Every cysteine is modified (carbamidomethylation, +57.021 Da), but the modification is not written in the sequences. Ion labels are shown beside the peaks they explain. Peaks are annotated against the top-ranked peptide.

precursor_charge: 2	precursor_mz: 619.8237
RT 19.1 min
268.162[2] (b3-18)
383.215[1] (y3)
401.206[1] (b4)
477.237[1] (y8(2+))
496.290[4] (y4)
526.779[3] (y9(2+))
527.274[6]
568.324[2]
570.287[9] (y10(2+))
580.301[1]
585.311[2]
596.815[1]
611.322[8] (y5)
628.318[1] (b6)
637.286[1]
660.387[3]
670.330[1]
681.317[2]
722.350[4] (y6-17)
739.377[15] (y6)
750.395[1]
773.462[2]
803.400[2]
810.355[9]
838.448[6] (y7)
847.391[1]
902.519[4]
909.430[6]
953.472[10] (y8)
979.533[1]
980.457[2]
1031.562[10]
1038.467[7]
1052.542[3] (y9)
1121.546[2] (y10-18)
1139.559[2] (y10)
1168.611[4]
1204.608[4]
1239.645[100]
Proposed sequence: VSVDVQDIAHR
How sure: near certain, 99%
Elemental formula: C52H87N17O18
Calculated mass: 1237.6415 Da
Error: -7.0 ppm
Explained intensity: 30%
Backbone bonds with an ion: 8 of 10
Protein: HAM1-like N-terminal domain-containing protein (PDIGIT_LOCUS8351, A0A9W4XW03)
Protein's organism: Periconia digitata
Measured neutral mass: 1237.633 Da
Order not shown by the fragments: A9-R11

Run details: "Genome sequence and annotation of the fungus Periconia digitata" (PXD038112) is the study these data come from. The sample is from Periconia digitata. Sample details: strain: Y3 (CNCM I-4278); material: mycelium. The protease used was trypsin. The mass spectrometer was timsTOF Pro.